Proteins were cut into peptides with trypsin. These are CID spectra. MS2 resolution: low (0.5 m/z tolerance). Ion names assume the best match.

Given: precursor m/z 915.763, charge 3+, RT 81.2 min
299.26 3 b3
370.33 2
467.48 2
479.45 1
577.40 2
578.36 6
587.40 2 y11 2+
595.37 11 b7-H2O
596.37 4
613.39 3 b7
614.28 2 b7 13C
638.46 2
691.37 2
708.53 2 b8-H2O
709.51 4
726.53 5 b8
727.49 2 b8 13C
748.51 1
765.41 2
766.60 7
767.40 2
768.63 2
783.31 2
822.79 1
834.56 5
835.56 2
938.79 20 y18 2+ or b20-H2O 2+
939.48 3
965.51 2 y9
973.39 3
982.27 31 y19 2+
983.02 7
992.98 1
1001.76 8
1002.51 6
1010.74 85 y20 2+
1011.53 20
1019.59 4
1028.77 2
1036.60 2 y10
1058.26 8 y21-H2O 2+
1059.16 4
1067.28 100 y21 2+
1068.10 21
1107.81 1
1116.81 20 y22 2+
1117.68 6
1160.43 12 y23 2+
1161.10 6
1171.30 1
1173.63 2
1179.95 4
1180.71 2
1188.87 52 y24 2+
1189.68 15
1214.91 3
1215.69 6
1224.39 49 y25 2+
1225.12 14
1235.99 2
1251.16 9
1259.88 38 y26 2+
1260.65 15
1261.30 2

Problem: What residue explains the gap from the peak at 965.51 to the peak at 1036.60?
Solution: Here the gap is 71.09, a match for alanine (A) with its residue mass of 71.04.

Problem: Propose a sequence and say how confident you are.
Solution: NLAAGSVIGSGTVSNEDHANGSSC(+57.02)LAEK (prob. 0.99)

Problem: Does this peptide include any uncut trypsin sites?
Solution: No, none.